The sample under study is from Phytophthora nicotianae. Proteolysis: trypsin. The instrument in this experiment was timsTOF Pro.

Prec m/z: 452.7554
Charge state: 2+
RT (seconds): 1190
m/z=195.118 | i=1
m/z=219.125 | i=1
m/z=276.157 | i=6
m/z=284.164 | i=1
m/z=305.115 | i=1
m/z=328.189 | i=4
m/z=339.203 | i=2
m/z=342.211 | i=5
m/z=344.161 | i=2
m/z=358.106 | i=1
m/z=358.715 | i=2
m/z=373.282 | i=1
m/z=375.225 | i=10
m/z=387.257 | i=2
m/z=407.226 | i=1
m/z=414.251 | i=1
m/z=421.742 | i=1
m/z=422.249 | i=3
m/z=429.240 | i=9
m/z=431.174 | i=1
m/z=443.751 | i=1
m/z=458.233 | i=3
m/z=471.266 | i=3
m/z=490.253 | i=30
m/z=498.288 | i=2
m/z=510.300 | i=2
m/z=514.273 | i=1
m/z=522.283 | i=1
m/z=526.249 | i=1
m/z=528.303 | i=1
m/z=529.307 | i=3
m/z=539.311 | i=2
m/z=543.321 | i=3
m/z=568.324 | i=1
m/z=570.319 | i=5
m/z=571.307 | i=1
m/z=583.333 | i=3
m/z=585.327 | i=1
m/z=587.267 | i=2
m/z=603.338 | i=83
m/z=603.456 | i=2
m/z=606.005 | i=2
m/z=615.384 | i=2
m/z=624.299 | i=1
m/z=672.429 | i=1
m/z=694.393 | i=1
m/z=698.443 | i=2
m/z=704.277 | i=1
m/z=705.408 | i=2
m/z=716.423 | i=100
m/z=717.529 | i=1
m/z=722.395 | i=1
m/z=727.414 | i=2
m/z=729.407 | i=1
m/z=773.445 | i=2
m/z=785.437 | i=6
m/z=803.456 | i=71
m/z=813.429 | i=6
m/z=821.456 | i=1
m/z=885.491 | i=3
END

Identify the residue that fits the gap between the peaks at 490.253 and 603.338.
For a gap of 113.085, the match is leucine or isoleucine (L/I), with residue mass 113.084.

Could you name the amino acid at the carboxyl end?
It is lysine (K).

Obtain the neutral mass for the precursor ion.
903.496 Da, where the mass equals 2 times (m/z − 1.00728).

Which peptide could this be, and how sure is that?
TSLLDVEK, probability 0.99

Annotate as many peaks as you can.
276.157 y2; 284.164 b3-H2O; 328.189 int(LDV); 358.715 y6++; 375.225 y3; 429.240 int(SLLD); 443.751 precursor-H2O++; 490.253 y4; 585.327 y5-H2O; 603.338 y5; 716.423 y6; 785.437 y7-H2O; 803.456 y7

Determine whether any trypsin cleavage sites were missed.
Zero.

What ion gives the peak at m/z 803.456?
Peak m/z 803.456 -> y7: the last 7 residues (SLLDVEK), charge 1+.